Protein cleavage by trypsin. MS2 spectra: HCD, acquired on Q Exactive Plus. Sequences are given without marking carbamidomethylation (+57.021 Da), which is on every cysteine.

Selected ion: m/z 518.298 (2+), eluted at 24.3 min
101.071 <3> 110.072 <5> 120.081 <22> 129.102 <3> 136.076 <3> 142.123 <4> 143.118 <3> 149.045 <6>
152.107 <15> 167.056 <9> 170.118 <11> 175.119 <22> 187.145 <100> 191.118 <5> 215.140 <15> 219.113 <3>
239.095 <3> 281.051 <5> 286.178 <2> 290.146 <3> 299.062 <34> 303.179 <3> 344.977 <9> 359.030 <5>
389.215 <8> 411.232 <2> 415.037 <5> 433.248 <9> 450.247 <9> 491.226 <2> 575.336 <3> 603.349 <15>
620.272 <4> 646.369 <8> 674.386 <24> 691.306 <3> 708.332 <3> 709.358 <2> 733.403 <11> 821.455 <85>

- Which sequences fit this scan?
  TIFAK(+86.04)VDR, very likely

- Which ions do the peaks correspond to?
  120.081 imm. F
175.119 y1
187.145 a2
191.118 internal FA-CO
215.140 b2
219.113 internal FA
286.178 internal AK(+86.04)
290.146 y2
389.215 y3
411.232 y6^2+
433.248 b4
603.349 y4
674.386 y5
821.455 y6